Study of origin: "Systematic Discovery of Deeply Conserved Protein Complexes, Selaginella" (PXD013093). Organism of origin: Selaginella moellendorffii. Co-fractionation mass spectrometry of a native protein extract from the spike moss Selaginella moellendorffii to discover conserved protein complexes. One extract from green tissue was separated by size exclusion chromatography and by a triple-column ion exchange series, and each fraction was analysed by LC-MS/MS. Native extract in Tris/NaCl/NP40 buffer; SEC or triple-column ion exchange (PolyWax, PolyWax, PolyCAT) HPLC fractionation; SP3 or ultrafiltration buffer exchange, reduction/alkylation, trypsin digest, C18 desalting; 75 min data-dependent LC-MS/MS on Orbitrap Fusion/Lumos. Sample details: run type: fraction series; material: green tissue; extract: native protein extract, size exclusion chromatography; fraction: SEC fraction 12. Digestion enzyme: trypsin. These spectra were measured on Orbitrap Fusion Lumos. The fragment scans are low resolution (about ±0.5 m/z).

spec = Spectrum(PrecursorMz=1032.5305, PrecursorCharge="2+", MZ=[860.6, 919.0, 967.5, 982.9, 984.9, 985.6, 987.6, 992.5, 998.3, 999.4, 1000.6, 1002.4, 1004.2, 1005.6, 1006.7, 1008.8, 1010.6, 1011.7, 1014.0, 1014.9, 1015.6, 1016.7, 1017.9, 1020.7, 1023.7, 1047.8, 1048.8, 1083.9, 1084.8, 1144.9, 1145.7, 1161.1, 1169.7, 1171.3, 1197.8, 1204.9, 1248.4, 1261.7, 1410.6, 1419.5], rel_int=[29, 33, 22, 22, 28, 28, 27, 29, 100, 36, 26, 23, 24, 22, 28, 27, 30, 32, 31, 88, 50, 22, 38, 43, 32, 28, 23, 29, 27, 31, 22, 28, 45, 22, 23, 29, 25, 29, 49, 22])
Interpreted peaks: 919.0 -> y9; 1047.8 -> y10; 1161.1 -> y11; 1017.9 -> b9; 1023.7 -> parent-H2O(2+); 1048.8 -> y10 iso1
Candidates:
- QALVEFDTIEQATEALASK, weak, 60%
Neutral mass: 2063.046 Da